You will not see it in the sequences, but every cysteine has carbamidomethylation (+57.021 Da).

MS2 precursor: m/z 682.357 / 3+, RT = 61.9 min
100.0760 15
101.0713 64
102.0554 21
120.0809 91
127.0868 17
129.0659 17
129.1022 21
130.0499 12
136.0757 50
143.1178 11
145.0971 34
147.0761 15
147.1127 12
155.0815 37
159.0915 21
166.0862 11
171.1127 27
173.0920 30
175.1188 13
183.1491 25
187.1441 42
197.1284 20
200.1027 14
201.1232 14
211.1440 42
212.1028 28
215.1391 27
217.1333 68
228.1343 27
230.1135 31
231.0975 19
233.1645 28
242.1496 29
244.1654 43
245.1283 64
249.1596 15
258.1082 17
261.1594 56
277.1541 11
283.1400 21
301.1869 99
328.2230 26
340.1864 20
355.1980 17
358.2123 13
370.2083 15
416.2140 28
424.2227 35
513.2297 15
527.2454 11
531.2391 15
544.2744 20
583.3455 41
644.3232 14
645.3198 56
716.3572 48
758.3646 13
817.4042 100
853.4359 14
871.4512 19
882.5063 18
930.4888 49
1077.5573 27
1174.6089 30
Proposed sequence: ATQTEINLPFITATQDGPK (confidence 99%)
Modified residues: none
Theoretical neutral mass: 2044.0477 Da
Bonds covered: 15 of 18
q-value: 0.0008
Peptide ends: one end was not made by the enzyme
Peaks accounted for:
mz,ion
101.0713,immonium Q
102.0554,immonium E
120.0809,immonium F
129.1022,y1-H2O
145.0971,a2
147.1127,y1
155.0815,b2-H2O
173.0920,b2
183.1491,int. LP-CO
187.1441,int. IT-CO
197.1284,int. IT-H2O
211.1440,int. LP
212.1028,int. TQ-H2O
215.1391,int. IT
217.1333,int. PF-CO
228.1343,int. IN
230.1135,int. TQ
231.0975,int. TE
233.1645,int. FI-CO
244.1654,y2
245.1283,int. PF
261.1594,int. FI
283.1400,b3-H2O
301.1869,y3
358.2123,int. LPF
416.2140,y4
513.2297,b5-H2O
527.2454,y5-NH3
531.2391,b5
544.2744,y5
644.3232,b6
645.3198,y6
716.3572,y7
758.3646,b7
817.4042,y8
853.4359,b8-H2O
871.4512,b8
930.4888,y9
1077.5573,y10
1174.6089,y11

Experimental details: The biological material was derived from Synechococcus elongatus PCC 7942 = FACHB-805. Sample details: strain: PCC 7942; material: isolated thylakoid membranes; genotype: wild type; medium: BG11; treatment: growth light (40 µmol photons m-2 s-1); time: 14 days. Proteins were cut into peptides with trypsin. The peptides were measured on Q Exactive.